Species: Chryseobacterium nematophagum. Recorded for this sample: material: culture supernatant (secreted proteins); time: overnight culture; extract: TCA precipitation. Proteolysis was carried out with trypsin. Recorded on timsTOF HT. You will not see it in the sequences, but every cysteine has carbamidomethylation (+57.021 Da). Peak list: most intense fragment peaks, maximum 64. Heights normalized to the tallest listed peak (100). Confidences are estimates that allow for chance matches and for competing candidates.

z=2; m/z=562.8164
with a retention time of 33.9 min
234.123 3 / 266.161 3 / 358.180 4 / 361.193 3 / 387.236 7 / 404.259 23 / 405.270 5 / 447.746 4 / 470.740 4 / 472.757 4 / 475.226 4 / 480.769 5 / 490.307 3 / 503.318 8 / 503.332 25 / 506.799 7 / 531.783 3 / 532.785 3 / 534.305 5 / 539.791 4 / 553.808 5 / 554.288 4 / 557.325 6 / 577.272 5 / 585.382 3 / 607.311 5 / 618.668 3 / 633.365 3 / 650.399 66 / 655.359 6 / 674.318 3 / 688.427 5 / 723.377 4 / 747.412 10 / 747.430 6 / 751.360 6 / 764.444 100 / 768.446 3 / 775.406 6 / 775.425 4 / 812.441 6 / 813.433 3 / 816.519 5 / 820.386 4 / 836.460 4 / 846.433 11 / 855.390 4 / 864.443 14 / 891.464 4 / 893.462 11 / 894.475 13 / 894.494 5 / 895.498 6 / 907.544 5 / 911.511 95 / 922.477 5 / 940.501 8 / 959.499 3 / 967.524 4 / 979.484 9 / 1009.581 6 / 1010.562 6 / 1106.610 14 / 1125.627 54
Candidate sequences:
- GGVFNFVTKR, probability 0.99
Modifications: none | Formula: C52H81N15O13 | Theoretical neutral mass: 1123.6138 Da | Precursor mass error: +3.9 ppm | Bonds covered: 7 of 9 | Source protein: Fe-S cluster assembly protein SufB (sufB, A0A3M7LDS8) | Organism: Chryseobacterium nematophagum | Order taken from the database: T8-R10
Interpreted peaks: 361.193 -> b4; 387.236 -> y3-NH3; 404.259 -> y3; 447.746 -> y7-NH3^2+; 475.226 -> b5; 503.332 -> y4; 534.305 -> y9^2+; 553.808 -> p-H2O^2+; 633.365 -> y5-NH3; 650.399 -> y5; 747.412 -> y6-NH3; 764.444 -> y6; 894.475 -> y7-NH3; 911.511 -> y7; 1010.562 -> y8